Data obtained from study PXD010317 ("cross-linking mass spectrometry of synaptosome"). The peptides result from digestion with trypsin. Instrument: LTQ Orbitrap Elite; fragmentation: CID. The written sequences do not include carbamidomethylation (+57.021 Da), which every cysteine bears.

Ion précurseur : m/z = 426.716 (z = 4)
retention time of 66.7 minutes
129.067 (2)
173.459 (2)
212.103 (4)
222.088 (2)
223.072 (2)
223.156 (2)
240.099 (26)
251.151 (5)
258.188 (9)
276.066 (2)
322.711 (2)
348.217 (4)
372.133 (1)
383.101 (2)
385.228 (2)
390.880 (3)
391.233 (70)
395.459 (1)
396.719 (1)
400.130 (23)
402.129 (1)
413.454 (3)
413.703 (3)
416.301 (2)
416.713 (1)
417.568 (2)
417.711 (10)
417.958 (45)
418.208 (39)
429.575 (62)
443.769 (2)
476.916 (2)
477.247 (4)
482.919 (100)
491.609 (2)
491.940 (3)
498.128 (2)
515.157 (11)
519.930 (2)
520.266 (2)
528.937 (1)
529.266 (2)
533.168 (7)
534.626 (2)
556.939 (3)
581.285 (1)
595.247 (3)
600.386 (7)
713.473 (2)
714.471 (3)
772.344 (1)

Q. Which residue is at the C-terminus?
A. Lysine, symbol K.

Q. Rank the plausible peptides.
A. {"EQCDERIEEVIRK": "99%"}

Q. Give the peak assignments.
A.
- y_3, 416.30
- y_4++, 258.19
- y_5++, 322.71
- y_7++, 443.77
- y_8+++, 348.22
- y_9+++, 391.23
- y_10+++, 429.58
- y_11+++, 482.92
- b_4, 533.17
- b_9++, 595.25
- b_2-H2O, 240.10
- b_3-H2O, 400.13
- b_4-H2O, 515.16
- int. CD, 276.07

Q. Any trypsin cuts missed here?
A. The peptide has 2, after R6 and R12.

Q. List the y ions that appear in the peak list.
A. y3, y4, y5, y7, y8, y9, y10 and y11.

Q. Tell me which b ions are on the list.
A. b4 and b9.

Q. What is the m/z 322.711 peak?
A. Peak at m/z 322.711, assigned y_5++: the last 5 residues (EVIRK), charge 2+.